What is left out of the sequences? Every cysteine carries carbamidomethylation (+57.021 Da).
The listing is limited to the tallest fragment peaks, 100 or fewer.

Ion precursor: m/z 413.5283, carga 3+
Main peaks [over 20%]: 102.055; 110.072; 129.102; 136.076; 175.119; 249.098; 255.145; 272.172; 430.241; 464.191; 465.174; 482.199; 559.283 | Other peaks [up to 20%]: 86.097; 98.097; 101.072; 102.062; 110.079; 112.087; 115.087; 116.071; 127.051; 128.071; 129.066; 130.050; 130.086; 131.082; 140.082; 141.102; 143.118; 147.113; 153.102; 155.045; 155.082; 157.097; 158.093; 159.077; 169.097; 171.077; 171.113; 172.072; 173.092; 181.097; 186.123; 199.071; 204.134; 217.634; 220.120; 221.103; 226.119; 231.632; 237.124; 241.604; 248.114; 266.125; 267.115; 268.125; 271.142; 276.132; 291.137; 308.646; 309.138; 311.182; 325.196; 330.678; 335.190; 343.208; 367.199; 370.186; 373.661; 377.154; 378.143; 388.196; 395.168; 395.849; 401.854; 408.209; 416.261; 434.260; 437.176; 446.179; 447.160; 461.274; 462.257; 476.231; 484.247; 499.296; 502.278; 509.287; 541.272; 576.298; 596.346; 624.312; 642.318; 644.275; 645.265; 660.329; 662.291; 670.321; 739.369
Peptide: QHESPTESAPR
P(correct): 0.90
Runners-up: nothing close
Modifications: none
Formula: C50H79N17O20
Theoretical neutral mass: 1237.5687 Da
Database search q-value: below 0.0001
Species: Myxococcus xanthus
Ions assigned:
ion	m/z
a1	101.07
imm E	102.06
imm H	110.07
imm R-17	112.09
int. SA-28	131.08
int. AP-28	141.10
y1-17	158.09
int. SA	159.08
int. AP	169.10
y1	175.12
b4^2	241.60
b2-18	248.11
b2-17	249.10
y2-17	255.15
b2	266.13
y5-18^2	271.14
y2	272.17
y3-18	325.20
y3	343.21
y7-18^2	370.19
b3-18	377.15
b3-17	378.14
b3	395.17
y4	430.24
b4-18	464.19
b4-17	465.17
b4	482.20
y5-18	541.27
y5	559.28
y6-18	642.32
y6	660.33
b6-18	662.29
y7-18	739.37

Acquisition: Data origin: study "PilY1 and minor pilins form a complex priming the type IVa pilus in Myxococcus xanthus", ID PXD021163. The sample is from Myxococcus xanthus DK 1622. Sample details: strain: DK1622 derivative. Protein cleavage by trypsin. The spectra were recorded on Q Exactive.